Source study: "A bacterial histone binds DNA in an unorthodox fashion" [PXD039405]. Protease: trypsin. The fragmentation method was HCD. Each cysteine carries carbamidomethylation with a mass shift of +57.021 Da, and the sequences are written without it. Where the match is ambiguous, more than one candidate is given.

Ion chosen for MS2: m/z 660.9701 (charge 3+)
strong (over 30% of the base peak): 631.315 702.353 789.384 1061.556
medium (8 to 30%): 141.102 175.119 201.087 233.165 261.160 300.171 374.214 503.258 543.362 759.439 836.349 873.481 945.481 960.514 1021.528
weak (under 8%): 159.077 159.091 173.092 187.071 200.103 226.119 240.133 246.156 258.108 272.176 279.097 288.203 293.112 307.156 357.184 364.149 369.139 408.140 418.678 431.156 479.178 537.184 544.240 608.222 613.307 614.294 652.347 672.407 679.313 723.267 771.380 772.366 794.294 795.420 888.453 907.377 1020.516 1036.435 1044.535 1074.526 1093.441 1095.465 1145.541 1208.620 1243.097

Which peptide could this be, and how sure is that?
IWEDYEAEGVSAQEQAR
Est. probability: 0.99

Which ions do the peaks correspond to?
175.12	y1
246.16	y2
374.21	y3
503.26	y4
631.32	y5
702.35	y6
789.38	y7
888.45	y8
945.48	y9
1074.53	y10
1145.54	y11
300.17	b2
544.24	b4
836.35	b6
907.38	b7
1036.44	b8
1093.44	b9
357.18	y3-NH3
613.31	y5-H2O
614.29	y5-NH3
307.16	y5-H2O^2
771.38	y7-H2O
772.37	y7-NH3
272.18	a2
159.08	internal-SA
173.09	internal-EA-CO
187.07	internal-EG
200.10	internal-AQ
201.09	internal-EA
258.11	internal-QE
279.10	internal-DY
293.11	internal-YE
364.15	internal-YEA
408.14	internal-EDY
431.16	internal-WED
479.18	internal-DYEA
537.18	internal-EDYE
159.09	imm(W)

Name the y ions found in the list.
y1, y2, y3, y4, y5, y6, y7, y8, y9, y10 and y11.